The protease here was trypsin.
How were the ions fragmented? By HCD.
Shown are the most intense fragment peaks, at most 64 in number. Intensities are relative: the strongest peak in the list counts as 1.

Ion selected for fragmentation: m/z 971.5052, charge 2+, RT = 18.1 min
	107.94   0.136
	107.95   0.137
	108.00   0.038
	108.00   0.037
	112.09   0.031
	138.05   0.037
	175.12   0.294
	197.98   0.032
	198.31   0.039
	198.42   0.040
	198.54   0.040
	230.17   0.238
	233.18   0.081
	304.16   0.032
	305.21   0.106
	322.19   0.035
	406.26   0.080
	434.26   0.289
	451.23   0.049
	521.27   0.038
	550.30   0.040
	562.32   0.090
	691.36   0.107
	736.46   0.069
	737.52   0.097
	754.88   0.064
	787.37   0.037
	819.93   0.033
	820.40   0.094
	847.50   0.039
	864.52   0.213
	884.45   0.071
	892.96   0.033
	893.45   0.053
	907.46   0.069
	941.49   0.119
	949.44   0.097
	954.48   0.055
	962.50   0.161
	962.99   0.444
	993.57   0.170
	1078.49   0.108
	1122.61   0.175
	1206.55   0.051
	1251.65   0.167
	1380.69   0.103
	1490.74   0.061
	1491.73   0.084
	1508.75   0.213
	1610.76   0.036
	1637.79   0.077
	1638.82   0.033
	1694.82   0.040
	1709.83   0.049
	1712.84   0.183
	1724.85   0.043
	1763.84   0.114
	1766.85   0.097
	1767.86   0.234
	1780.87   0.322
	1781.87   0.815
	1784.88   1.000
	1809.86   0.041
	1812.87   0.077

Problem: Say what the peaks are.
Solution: 175.12 y1, 304.16 y2, 736.46 y3, 864.52 y4, 993.57 y5, 1122.61 y6, 1251.65 y7, 1380.69 y8, 1508.75 y9, 754.88 y9^2, 434.26 b1, 562.32 b2, 691.36 b3, 820.40 b4, 949.44 b5, 1078.49 b6, 1206.55 b7, 819.93 b8^2, 884.45 b9^2, 847.50 y4-NH3, 1490.74 y9-H2O, 1491.73 y9-NH3, 406.26 a1, 962.50 parent-H2O^2, 962.99 parent-NH3^2, 112.09 imm(R-NH3), 305.21 intact tag

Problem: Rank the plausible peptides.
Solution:
  [TMTpro]-EQEEEEQK[TMTpro]ER - very high